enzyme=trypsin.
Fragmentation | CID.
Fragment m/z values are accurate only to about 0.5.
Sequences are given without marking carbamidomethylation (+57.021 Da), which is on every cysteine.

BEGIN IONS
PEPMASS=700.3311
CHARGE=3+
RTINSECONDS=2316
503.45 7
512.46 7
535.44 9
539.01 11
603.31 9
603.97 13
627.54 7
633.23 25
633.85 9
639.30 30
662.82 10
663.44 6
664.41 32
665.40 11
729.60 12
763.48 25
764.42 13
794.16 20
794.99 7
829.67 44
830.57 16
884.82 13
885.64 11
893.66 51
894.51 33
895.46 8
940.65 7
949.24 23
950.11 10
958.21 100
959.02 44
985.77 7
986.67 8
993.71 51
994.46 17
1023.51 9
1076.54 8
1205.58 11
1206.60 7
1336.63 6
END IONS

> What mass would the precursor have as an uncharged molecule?
2097.971 Da, obtained as 3 × (m/z − 1.00728).

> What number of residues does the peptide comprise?
Number of residues: 17.

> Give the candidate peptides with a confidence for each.
LAEQAERYDEMVEEMKK
Confidence: firm, 99%
Close rivals: none

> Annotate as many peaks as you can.
535.44 y4 | 664.41 y5 | 763.48 y6 | 1023.51 y8 | 512.46 y8^2 | 729.60 y11^2 | 794.16 y12^2 | 829.67 y13^2 | 893.66 y14^2 | 958.21 y15^2 | 639.30 y15^3 | 993.71 y16^2 | 662.82 y16^3 | 1076.54 b9 | 539.01 b9^2 | 1205.58 b10 | 603.31 b10^2 | 1336.63 b11 | 503.45 y8-18^2 | 665.40 y5 M+1 | 764.42 y6 M+1 | 1206.60 b10 M+1

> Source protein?
14-3-3-like protein (P52908), residues 14 to 30.